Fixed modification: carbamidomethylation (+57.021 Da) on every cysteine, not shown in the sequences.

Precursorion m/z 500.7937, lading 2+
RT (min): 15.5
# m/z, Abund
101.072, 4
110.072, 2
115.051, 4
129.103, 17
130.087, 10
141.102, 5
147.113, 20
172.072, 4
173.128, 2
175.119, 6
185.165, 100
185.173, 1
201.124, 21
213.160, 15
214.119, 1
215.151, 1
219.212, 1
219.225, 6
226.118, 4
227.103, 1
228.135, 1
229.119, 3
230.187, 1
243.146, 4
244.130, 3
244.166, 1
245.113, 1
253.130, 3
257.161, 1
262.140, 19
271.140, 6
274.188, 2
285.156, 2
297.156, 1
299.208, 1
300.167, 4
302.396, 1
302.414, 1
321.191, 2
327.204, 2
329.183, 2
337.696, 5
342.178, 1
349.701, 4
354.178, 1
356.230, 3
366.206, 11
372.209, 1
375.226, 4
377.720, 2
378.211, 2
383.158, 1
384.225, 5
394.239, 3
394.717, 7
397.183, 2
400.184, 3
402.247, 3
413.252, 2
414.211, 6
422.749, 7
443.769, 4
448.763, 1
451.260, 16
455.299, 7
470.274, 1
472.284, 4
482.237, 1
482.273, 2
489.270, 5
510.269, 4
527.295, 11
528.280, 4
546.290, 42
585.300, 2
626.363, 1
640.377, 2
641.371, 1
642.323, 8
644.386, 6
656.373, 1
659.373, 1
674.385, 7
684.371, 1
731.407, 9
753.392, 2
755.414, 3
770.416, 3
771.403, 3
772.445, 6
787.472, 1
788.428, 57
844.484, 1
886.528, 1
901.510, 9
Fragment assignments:
* 147.113 = y1 +K
* 262.140 = y2 +D
* 375.226 = y3 +I
* 489.270 = y4 +N
* 546.290 = y5 +G
* 788.428 = y6 +K[GG]
* 394.717 = y6(2+)
* 901.510 = y7 +I
* 451.260 = y7(2+)
* 213.160 = b2 +VI
* 455.299 = b3 +K[GG]
* 626.363 = b5 +GN
* 129.103 = y1-H2O
* 130.087 = y1-NH3
* 244.130 = y2-H2O
* 245.113 = y2-NH3
* 528.280 = y5-H2O
* 770.416 = y6-H2O
* 771.403 = y6-NH3
* 185.165 = a2
* 172.072 = int(GN)
* 201.124 = int(ID-CO)
* 228.135 = int(NI)
* 229.119 = int(ID)
* 285.156 = int(GNI)
* 300.167 = int(K[GG]G)
* 356.230 = int(IK[GG])
* 400.184 = int(GNID)
* 413.252 = int(IK[GG]G)
* 414.211 = int(K[GG]GN)
* 527.295 = int(IK[GG]GN)
Top candidate: VIK[GG]GNIDK (very strong)
Modified residues: a diglycine remnant of ubiquitin on K3
Chemical formula: C43H77N13O14
Calculated mass: 999.5713 Da
Mass error: +1.6 ppm
Protein: H(+)/Cl(-) exchange transporter 7 (CLCN7, P51798)
Taxon: Homo sapiens

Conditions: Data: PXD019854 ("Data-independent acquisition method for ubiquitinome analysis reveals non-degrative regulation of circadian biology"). organism=Homo sapiens. Conditions of this sample: strain: U2OS; material: cells; treatment: MG132 (proteasome inhibitor); dose: 10 µM; time: 4 h; medium: DMEM with 10% fetal bovine serum; extract: diGly (K-ε-GG) antibody enrichment; fraction: pool P1. Proteolytic enzyme: trypsin. Spectra from Q Exactive, fragmentation method HCD.